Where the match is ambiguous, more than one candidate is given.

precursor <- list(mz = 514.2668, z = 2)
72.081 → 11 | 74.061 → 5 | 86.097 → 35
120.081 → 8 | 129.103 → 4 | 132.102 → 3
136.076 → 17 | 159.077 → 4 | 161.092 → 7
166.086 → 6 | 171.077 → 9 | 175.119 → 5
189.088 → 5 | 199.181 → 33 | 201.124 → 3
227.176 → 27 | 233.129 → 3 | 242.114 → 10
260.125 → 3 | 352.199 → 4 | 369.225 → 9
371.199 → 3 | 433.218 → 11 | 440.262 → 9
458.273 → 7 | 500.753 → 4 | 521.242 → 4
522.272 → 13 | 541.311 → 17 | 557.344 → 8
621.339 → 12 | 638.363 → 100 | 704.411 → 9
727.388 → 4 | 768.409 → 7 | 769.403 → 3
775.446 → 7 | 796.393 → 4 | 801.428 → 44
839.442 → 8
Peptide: TSAFVSIM[+15.9949]R
Estimated confidence: confident, 99%
Modified residues: oxidation on M8
Formula: C44H74N12O14S
Precursor mass error: +2.2 ppm
Cleavages seen: 5 of 8
Taxon: Homo sapiens
Measured neutral mass: 1026.519 Da
Annotation: imm V at 72.081 | a1 at 74.061 | imm L/I at 86.097 | imm F at 120.081 | a2 at 161.092 | b2-H2O at 171.077 | y1 at 175.119 | b2 at 189.088 | b3-H2O at 242.114 | b3 at 260.125 | y4-CH4SO at 458.273 | y4 at 522.272 | y5-CH4SO at 557.344 | y5 at 621.339 | y6-CH4SO at 704.411 | y6 at 768.409 | y7-CH4SO at 775.446 | y7 at 839.442
Likely also present: IIYPTAPPR, charge 2, m/z 514.30; its peaks: b2 at 227.176 | y3 at 369.225 | y4 at 440.262 | y5 at 541.311 | y6 at 638.363 | y7 at 801.428

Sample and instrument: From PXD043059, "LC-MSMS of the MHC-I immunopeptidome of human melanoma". This sample is of Homo sapiens origin. Conditions of this sample: extract: MHC class I immunoprecipitated peptides. Keep in mind that nobody digested this sample with a protease before measuring it. Instrument used: orbitrap.